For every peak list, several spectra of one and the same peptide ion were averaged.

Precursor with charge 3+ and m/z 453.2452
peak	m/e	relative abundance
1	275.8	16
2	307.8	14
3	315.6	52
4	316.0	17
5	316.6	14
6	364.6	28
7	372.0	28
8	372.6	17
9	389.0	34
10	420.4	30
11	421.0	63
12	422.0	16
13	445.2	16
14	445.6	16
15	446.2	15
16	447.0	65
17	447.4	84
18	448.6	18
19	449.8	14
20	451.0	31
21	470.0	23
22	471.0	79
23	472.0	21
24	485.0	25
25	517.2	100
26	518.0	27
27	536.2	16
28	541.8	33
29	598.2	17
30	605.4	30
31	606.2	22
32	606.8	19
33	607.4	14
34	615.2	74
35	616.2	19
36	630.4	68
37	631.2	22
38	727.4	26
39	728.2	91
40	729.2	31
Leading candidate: QLEDELIQLEK, high
Formula: C59H100N14O22
Monoisotopic mass: 1356.7137 Da
Bonds covered: 5 of 10
Residues the ladder does not order: Q1-E5, E10-K11
Peak identities: 315.6 = y(5)^2 | 364.6 = b(6)^2 | 372.6 = y(6)^2 | 389.0 = y(3) | 421.0 = b(7)^2 | 447.4 = prec-H2O^3 | 517.2 = y(4) | 541.8 = b(9)^2 | 615.2 = b(5) or y(10)^2 | 630.4 = y(5) | 728.2 = b(6) | 729.2 = b(6) M+1

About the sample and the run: The origin of the sample is Danio rerio. Fragmentation used: CID. Fragment tolerance: 0.5 m/z.